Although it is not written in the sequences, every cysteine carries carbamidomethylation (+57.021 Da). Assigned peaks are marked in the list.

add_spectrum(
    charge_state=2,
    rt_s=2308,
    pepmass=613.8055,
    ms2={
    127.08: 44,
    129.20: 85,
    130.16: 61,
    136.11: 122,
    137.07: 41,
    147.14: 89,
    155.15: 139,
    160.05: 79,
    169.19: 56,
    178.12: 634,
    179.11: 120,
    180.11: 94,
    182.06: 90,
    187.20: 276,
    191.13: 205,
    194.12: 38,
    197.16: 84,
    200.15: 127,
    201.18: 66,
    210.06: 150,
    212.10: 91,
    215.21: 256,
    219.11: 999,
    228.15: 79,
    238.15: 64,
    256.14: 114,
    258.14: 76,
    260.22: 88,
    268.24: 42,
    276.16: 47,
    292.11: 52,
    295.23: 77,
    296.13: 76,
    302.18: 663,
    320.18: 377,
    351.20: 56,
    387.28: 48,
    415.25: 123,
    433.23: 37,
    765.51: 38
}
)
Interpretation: no reliable match

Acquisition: enzyme=trypsin. Fragmentation mode: HCD. Fragment tolerance: 0.5 m/z.